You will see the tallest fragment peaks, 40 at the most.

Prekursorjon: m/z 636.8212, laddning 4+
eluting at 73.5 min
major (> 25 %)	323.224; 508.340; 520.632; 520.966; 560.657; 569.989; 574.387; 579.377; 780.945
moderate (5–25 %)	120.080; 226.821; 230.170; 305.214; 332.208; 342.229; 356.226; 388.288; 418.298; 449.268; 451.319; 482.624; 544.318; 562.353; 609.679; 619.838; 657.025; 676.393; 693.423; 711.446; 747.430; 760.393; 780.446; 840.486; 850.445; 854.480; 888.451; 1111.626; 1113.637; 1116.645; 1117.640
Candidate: [TMTpro]-SGLNAENYENFIQTDAAINR (90%)
Modified residues: a TMTpro tag on the N-terminus
Chemical formula: C103[13C]7H171N29[15N]2O38
Calculated monoisotopic mass: 2543.2577 Da
Error: -0.8 ppm
Intensity explained: 15%
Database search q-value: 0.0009
Fragment annotation:
m/z 120.080: imm. F
m/z 676.393: b(4)
m/z 562.353: b(3)
m/z 544.318: y(5)
m/z 888.451: y(8)
m/z 449.268: b(2)
m/z 760.393: y(7)
m/z 305.214: tag ion
m/z 747.430: b(5)

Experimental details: Proteins were digested with trypsin. These spectra were measured on Orbitrap Fusion Lumos.